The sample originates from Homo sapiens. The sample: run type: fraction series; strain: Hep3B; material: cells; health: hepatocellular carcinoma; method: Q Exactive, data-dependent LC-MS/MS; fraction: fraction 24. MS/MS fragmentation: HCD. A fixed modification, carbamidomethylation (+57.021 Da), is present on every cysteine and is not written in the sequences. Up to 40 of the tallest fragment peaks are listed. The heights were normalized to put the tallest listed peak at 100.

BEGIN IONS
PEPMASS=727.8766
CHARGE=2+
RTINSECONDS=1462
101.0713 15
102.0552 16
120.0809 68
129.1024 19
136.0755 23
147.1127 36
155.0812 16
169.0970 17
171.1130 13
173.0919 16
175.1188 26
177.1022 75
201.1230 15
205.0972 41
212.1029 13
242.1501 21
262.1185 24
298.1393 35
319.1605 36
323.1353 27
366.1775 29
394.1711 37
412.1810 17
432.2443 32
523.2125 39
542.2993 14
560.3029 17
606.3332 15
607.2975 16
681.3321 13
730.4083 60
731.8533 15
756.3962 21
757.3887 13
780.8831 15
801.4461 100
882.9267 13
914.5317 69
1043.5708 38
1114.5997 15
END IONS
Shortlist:
1. EGGPAEIAGLQIGDK [almost certain]
Modified residues: none | Chemical formula: C62H103N17O23 | Intensity explained: 62% | Protein match: Tax1-binding protein 3 (TAX1BP3, O14907) | Residues: 62-76
Assigned peaks:
imm. Q	101.0713
a1	102.0552
y1-18	129.1024
y1	147.1127
GP internal	155.0812
PA internal	169.0970
GL internal	171.1130
GGP internal	212.1029
LQ internal	242.1501
PAE internal	298.1393
y3	319.1605
b4-18	323.1353
b5-18	394.1711
b5	412.1810
y4	432.2443
b6-18	523.2125
y5	560.3029
y12^2	606.3332
y7	730.4083
y8	801.4461
y9	914.5317
y10	1043.5708
y11	1114.5997